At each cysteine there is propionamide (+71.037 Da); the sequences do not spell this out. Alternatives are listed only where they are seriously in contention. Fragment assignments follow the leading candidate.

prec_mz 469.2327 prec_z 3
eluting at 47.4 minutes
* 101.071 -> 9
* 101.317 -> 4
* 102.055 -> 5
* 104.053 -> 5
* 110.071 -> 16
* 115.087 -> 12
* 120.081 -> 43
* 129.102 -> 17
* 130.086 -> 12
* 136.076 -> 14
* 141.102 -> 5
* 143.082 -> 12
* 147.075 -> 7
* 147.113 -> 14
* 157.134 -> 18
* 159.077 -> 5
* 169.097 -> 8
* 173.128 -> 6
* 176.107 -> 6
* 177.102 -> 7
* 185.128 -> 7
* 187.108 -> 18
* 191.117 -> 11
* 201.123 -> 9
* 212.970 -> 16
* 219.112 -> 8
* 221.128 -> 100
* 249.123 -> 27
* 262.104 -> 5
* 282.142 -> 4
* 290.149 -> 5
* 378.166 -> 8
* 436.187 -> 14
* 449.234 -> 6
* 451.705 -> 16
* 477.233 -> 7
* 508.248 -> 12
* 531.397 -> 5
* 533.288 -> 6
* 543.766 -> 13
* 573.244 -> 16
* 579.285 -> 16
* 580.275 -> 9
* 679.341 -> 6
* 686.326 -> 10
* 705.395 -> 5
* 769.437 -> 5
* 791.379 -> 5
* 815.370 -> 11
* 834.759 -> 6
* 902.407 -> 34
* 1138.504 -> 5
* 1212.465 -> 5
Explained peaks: {"y_1 +K": 147.113, "y_3 +CD": 436.187, "y_4 +H": 573.244, "y_5 +L": 686.326, "y_6 +E": 815.370, "y_7 +S": 902.407, "y_7^2+": 451.705, "y_8^2+ +L": 508.248, "y_9^2+ +A": 543.766, "y_10^2+ +A": 579.285, "b_2 +TF": 249.123, "y_1-18": 129.102, "y_1-17": 130.086, "a_2": 221.128, "AA-28 internal": 115.087, "AA internal": 143.082, "AL-28 internal": 157.134, "LS-28 internal": 173.128, "AL internal": 185.128, "FA-28 internal": 191.117, "LS internal": 201.123, "FA internal": 219.112, "FAA internal": 290.149, "imm(E)": 102.055, "imm(H)": 110.071, "imm(F)": 120.081}
Top candidate: TFAALSELHCDK
Assignment confidence: near certain, 99%
Modified residues: only the fixed ones; Chemical formula: C61H96N16O20S; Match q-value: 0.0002; Neutral mass: 1404.676 Da; Order not fixed by the main ion series: T1-F2, C10-D11

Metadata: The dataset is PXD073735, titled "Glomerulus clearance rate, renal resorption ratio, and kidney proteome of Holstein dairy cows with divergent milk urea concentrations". Sample source (organism): Bos taurus. Experimental condition: strain: German Holstein; material: kidney cortex and medulla; medium: total mixed ration, 15% crude protein. Proteins were proteolysed with trypsin. Instrument = Q Exactive HF.